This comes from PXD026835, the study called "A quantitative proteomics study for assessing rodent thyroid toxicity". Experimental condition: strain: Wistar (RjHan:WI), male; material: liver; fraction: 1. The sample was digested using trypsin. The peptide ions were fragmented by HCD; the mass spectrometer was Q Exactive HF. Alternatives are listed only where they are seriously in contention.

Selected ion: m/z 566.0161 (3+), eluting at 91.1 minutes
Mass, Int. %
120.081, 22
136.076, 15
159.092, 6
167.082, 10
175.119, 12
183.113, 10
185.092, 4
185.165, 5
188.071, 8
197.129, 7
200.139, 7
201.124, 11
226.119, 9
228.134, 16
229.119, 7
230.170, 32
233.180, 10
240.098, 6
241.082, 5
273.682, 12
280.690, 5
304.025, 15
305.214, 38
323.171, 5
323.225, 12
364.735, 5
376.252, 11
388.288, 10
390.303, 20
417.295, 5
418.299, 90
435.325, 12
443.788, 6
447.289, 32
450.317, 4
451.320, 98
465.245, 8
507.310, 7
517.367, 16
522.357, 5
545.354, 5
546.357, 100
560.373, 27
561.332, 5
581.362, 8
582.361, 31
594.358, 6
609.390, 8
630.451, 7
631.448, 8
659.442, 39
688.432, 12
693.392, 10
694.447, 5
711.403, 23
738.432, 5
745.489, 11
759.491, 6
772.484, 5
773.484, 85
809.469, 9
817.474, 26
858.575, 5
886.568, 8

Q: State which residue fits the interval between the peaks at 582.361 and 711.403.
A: The match is glutamate (E): gap 129.042, residue mass 129.043.

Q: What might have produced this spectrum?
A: [TMTpro]-LQLNIVEMK[TMTpro] (confidence 0.99)

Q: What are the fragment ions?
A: 200.139 int(LN-CO), 201.124 int(VE-CO), 228.134 int(LN), 229.119 int(VE), 305.214 cleaved tag, 390.303 a(1)+, 418.299 b(1)+, 451.320 y(1)+, 546.357 b(2)+, 582.361 y(2)+, 631.448 a(3)+, 659.442 b(3)+, 693.392 y(3)-H2O+, 711.403 y(3)+, 745.489 a(4)+, 773.484 b(4)+, 858.575 a(5)+, 886.568 b(5)+

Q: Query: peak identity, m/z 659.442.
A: m/z 659.442: b(3)+, the first 3 residues (LQL), charge 1+.